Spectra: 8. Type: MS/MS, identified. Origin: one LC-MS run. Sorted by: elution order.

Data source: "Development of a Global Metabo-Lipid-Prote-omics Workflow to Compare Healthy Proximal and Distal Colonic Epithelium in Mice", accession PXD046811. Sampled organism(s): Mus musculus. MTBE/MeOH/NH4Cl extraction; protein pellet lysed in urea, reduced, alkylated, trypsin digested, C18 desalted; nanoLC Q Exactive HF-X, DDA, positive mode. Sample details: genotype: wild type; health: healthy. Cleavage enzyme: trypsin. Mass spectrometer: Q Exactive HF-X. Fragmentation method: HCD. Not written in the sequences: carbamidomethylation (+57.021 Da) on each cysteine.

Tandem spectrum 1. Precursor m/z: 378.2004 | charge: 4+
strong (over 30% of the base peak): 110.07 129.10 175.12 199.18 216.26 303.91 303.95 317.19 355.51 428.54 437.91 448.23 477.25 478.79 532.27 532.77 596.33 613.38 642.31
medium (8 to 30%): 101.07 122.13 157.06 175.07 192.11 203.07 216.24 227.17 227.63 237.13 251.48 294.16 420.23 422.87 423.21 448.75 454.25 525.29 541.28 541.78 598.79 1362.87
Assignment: LLSDQNDKAAHAAR
Confidence in the match: 99%
Labelled peaks:
- imm. Q, 101.07
- imm. H, 110.07
- SD-CO internal, 175.07
- y1, 175.12
- a2, 199.18
- SD internal, 203.07
- b2, 227.17
- y4^2, 227.63
- y3, 317.19
- y8^2, 420.23
- y12^3, 428.54
- y4, 454.25
- y9^2, 477.25
- y5, 525.29
- y10-H2O^2, 532.27
- y10-NH3^2, 532.77
- y10^2, 541.28
- y6, 596.33
- y11^2, 598.79
- y12^2, 642.31

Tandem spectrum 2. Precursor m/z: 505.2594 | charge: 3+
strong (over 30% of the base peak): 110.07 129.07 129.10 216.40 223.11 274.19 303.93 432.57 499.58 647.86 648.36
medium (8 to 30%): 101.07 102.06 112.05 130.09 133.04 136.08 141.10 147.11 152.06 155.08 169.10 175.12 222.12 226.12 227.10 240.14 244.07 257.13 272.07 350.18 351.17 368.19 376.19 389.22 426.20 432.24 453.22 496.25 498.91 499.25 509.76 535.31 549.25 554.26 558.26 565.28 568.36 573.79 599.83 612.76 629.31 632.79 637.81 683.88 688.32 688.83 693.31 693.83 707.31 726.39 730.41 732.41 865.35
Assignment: [Gln->pyro-Glu]-QKQQLEEQRSEK
Confidence in the match: 90%
Labelled peaks:
- imm. Q, 101.07
- imm. E, 102.06
- y1-H2O, 129.10
- y1-NH3, 130.09
- y1, 147.11
- b2-H2O, 222.12
- b2-NH3, 223.11
- b2, 240.14
- b3-H2O, 350.18
- b3-NH3, 351.17
- b3, 368.19
- y7^2, 453.22
- b4, 496.25
- prec-H2O^3, 499.25
- prec-NH3^3, 499.58
- y8^2, 509.76
- y9-NH3^2, 565.28
- y9^2, 573.79
- y10-NH3^2, 629.31
- y10^2, 637.81

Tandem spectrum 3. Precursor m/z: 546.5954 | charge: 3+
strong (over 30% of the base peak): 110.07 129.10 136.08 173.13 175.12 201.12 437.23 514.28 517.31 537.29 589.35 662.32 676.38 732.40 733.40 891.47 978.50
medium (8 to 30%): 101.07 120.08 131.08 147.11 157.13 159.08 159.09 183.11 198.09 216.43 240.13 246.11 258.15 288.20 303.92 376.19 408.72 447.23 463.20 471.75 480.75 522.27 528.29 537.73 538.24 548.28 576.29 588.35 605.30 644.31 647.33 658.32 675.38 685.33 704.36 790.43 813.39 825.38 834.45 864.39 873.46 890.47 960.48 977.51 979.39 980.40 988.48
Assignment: AIEHAYQYGGTANSR
Confidence in the match: 99%
Labelled peaks:
- imm. Q, 101.07
- imm. H, 110.07
- imm. Y, 136.08
- a2, 157.13
- y1, 175.12
- y3, 376.19
- y4, 447.23
- b5, 522.27
- y5, 548.28
- y6, 605.30
- y7-H2O, 644.31
- y7, 662.32
- b6, 685.33
- b7, 813.39
- y8, 825.38
Probable second peptide in the scan: LSGTGSAGATIR, 2+, precursor 545.80. Ions: b2 201.12, b3 258.15, y2 288.20, y5 517.31, y6 588.35, y7 675.38, y8 732.40, y10 890.47, y11 977.51

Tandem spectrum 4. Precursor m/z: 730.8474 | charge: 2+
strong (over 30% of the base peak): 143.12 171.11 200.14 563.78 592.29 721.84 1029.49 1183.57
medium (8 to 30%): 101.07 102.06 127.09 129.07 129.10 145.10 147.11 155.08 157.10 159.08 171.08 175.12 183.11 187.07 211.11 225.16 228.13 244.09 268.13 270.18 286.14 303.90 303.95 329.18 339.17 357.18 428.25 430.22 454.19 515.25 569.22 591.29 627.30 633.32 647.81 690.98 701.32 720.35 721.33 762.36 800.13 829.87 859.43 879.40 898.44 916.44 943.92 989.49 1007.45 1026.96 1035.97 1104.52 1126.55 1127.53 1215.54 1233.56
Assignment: QVEDGGLEEQTQK
Confidence in the match: 99%
Labelled peaks:
- a1, 101.07
- imm. E, 102.06
- y1-H2O, 129.10
- y1, 147.11
- a2, 200.14
- b2-NH3, 211.11
- b2, 228.13
- a3, 329.18
- b3-H2O, 339.17
- b3, 357.18
- b4-H2O, 454.19
- b6-NH3, 569.22
- y5, 633.32
- prec-H2O^2, 721.84
- y6, 762.36
- y9, 989.49
- y10, 1104.52
- y11-H2O, 1215.54
- y11, 1233.56

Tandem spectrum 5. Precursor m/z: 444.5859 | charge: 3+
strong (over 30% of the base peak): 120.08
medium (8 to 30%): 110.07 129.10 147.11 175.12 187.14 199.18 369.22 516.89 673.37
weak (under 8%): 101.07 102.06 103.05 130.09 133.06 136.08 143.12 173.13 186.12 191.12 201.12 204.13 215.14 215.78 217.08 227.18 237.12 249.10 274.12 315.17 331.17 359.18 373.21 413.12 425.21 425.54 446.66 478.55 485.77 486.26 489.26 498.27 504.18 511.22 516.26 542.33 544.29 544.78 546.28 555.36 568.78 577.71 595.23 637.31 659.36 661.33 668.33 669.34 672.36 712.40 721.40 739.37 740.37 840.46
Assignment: LLQHQTLEPPR
Confidence in the match: 99%
Labelled peaks:
- imm. Q, 101.07
- imm. E, 102.06
- imm. H, 110.07
- y1, 175.12
- a2, 199.18
- b2, 227.18
- y3, 369.22
- y8^2, 489.26
- y4, 498.27
- y9-H2O^2, 544.29
- y9-NH3^2, 544.78
- y6, 712.40
- b6, 721.40
- y7, 840.46

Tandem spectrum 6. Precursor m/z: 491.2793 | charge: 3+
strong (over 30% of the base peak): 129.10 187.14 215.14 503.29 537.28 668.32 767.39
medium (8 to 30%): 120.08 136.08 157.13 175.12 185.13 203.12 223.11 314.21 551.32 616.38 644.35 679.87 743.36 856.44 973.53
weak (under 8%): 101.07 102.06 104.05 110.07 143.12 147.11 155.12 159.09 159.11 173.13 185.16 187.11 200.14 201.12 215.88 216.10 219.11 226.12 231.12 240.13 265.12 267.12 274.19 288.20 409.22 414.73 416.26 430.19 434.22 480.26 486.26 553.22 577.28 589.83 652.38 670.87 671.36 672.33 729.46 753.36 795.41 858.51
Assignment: LAGEKDELLSQIR
Confidence in the match: 90%
Labelled peaks:
- imm. Q, 101.07
- imm. E, 102.06
- a2, 157.13
- y1, 175.12
- b2, 185.13
- y2, 288.20
- LLS internal, 314.21
- y3, 416.26
- GEKD internal, 430.19
- KDEL internal, 486.26
- y4, 503.29
- y9^2, 551.32
- y5, 616.38
- y11^2, 644.35
- y12-H2O^2, 670.87
- y12-NH3^2, 671.36
- y12^2, 679.87
- y6, 729.46
- b7, 743.36
- b8, 856.44
- y7, 858.51
- y8, 973.53

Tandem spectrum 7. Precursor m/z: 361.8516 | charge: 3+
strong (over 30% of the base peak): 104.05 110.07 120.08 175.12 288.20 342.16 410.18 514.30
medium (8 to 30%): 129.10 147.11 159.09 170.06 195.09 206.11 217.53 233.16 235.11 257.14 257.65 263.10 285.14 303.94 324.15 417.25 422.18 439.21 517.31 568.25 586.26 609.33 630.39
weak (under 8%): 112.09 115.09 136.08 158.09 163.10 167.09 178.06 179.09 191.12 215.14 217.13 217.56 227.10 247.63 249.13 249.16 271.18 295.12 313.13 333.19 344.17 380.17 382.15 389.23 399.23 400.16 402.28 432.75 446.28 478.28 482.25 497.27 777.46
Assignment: GHFPMPELR
Confidence in the match: 99%
Labelled peaks:
- imm. M, 104.05
- imm. H, 110.07
- imm. R-NH3, 112.09
- imm. F, 120.08
- y1-NH3, 158.09
- a2, 167.09
- y1, 175.12
- b2, 195.09
- PE internal, 227.10
- HF-CO internal, 257.14
- y4^2, 257.65
- y2-NH3, 271.18
- HF internal, 285.14
- y2, 288.20
- b3-H2O, 324.15
- b3, 342.16
- y3-H2O, 399.23
- y3, 417.25
- b4, 439.21
- y4-NH3, 497.27
- y4, 514.30

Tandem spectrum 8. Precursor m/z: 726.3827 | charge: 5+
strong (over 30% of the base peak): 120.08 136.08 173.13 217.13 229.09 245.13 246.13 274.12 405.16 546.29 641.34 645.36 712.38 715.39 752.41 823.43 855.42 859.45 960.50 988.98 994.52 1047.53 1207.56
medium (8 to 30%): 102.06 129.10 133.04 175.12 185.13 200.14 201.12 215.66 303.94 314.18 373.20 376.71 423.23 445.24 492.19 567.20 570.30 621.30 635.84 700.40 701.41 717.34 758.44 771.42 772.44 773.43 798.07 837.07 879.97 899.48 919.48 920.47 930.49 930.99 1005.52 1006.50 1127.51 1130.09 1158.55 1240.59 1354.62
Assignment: CIVVEEGKEILVGDVGATITDPFKHFVGMLPEK
Confidence in the match: 90%
Labelled peaks:
- imm. E, 102.06
- imm. F, 120.08
- y1-H2O, 129.10
- a1, 133.04
- a2, 246.13
- b2, 274.12
- b3, 373.20
- b10-H2O^2, 570.30
- b11^2, 635.84
- y12^2, 715.39
- y7, 773.43
- y14^2, 823.43
- y15^2, 879.97
- y16^2, 930.49
- y16^2 M+1, 930.99
- y18^2, 994.52
- y21^2, 1130.09